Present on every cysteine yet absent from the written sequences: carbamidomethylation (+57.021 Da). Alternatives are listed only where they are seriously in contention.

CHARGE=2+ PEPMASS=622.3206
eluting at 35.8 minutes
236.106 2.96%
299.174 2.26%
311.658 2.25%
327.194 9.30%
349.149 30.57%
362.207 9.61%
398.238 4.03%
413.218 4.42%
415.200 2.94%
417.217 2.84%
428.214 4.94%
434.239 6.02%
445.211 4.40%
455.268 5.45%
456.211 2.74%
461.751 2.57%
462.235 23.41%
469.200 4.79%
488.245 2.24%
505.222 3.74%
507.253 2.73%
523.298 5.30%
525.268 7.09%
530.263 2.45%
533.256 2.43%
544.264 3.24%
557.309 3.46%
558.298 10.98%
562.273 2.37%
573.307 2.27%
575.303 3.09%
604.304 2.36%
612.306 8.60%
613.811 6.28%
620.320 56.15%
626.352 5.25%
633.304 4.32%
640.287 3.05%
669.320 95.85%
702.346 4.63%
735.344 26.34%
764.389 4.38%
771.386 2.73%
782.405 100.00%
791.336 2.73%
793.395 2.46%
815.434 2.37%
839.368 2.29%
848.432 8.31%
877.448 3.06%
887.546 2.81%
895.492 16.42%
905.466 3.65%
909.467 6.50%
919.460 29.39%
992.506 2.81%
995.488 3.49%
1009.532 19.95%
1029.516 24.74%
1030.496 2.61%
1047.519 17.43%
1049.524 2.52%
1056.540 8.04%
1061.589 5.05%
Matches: {"SFNIIGSYGTGK": 0.99}
Chemical formula: C56H86N14O18
Precursor error: +1.8 ppm
Bonds covered: 7 of 11
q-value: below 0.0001
Species: Flavobacterium johnsoniae
Neutral mass: 1242.627 Da
Residues the ladder does not order: S1-F2, G9-K12
Fragment matches: {"782.405": "y8", "669.320": "y7", "349.149": "b3", "462.235": "b4", "1009.532": "y10", "895.492": "y9", "558.298": "b5-17", "362.207": "y4", "612.306": "y6", "525.268": "y5", "613.811": "p-17^2", "434.239": "a4", "702.346": "b7-17", "445.211": "b4-17", "764.389": "y8-18", "398.238": "int NIIG", "557.309": "b5-18", "992.506": "y10-17", "507.253": "y5-18"}

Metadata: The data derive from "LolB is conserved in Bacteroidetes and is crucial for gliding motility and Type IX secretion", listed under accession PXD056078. Biological source: Flavobacterium johnsoniae. The enzyme used for digestion was trypsin. The instrument used was timsTOF Pro.